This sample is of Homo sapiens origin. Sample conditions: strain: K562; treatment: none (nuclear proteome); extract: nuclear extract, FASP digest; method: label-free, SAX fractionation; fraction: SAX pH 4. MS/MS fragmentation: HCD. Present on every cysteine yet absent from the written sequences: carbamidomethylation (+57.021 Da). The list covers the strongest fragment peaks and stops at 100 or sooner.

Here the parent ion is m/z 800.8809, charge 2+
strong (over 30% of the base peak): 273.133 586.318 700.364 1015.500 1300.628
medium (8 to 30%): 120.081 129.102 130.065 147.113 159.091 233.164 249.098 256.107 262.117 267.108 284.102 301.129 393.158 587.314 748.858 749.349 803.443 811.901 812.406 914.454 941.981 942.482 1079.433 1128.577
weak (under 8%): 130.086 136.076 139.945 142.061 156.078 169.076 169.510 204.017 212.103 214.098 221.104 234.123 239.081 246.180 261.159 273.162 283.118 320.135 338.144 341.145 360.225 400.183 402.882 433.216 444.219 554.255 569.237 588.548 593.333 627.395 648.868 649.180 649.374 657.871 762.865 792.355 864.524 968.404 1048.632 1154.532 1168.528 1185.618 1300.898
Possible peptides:
1) NWN(deam)GITDVNPENVK (confidence 0.99)
Mods: deamidation on N3
Formula: C69H105N19O25
Theoretical neutral mass: 1599.7529 Da
Intensity explained: 53%
Protein: Nucleolar pre-ribosomal-associated protein 1 (URB1, O60287)
Location: 279-292
Protein's organism: Homo sapiens
Peak identities: 129.10 (y1-H2O) | 130.09 (y1-NH3) | 147.11 (y1) | 159.09 (imm W) | 212.10 (NP internal) | 246.18 (y2) | 273.13 (a2) | 283.12 (b2-H2O) | 284.10 (b2-NH3) | 301.13 (b2) | 341.15 (NPE internal) | 360.23 (y3) | 569.24 (b5-NH3) | 586.32 (y5) | 700.36 (y6) | 792.36 (precursor-NH3^2+) | 914.45 (y8) | 1015.50 (y9) | 1128.58 (y10) | 1185.62 (y11) | 1300.63 (y12)